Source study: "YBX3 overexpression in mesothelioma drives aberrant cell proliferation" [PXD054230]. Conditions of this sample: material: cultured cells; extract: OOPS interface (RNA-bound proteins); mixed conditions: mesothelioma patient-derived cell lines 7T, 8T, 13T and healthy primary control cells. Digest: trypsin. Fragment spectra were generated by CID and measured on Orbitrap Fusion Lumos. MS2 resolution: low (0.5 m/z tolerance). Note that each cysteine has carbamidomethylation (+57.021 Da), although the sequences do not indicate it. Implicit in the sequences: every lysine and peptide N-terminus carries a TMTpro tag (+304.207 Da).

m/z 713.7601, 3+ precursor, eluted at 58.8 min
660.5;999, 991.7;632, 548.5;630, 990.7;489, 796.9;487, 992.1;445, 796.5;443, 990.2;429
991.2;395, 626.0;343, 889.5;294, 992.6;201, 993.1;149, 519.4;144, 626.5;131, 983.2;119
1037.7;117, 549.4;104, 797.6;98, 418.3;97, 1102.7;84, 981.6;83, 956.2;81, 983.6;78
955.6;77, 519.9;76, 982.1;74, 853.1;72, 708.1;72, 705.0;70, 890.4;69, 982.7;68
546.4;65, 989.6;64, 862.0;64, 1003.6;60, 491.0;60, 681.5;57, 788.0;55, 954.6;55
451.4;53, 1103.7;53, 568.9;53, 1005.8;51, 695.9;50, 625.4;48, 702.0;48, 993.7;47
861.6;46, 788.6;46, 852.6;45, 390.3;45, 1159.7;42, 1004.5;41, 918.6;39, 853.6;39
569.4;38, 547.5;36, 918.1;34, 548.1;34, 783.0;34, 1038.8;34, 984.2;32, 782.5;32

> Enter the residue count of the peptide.
11 residues in total.

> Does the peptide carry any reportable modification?
No, none to report.

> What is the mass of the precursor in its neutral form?
Neutral mass = 3 × (m/z − 1.00728) = 2138.258 Da.

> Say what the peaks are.
451.4	y1 +K
548.5	y2 +P
1037.7	y4 +GK
519.4	y4^2+
626.0	y6^2+ +NV
418.3	b1 +I
546.4	b2 +Q
660.5	b3 +N
889.5	b5 +ND
1003.6	b6 +N
1102.7	b7 +V
1159.7	b8 +G
796.9	b9^2+ +K
390.3	a1
549.4	y2 isotope
890.4	b5 isotope
1004.5	b6 isotope
1038.8	y4 isotope
1103.7	b7 isotope

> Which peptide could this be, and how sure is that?
IQNNDNVGKPK [confident]

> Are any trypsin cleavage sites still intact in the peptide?
No missed sites.

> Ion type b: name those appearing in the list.
b1, b2, b3, b5, b6, b7, b8 and b9.

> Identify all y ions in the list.
y1, y2, y4 and y6.